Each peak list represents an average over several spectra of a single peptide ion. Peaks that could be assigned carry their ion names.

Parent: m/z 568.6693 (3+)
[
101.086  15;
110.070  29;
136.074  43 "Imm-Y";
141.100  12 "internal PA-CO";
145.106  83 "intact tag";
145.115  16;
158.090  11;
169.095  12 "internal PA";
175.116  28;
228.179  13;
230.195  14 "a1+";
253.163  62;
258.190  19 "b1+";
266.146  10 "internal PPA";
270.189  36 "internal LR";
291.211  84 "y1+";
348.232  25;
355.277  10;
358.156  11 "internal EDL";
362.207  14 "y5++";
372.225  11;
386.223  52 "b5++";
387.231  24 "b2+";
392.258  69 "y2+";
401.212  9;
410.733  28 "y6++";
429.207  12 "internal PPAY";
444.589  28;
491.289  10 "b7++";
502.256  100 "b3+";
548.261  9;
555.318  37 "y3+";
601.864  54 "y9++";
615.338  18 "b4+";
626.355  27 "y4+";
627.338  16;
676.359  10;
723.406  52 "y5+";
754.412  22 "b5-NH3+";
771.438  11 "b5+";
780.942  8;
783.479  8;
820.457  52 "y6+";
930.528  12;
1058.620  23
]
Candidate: (+144.10)-LEDLRIPPAYTK(+144.10) - 99%
Modifications: an iTRAQ 4-plex tag on the N-terminus and an iTRAQ 4-plex tag on K12 | Share of listed intensity explained: 73% | Protein: Ribulose bisphosphate carboxylase large chain (rbcL, O03042) | Residues: 135-146 | Species: Arabidopsis thaliana | Order not fixed by the main ion series: none

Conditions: Material from Arabidopsis thaliana was analysed. The experiment used HCD for fragmentation.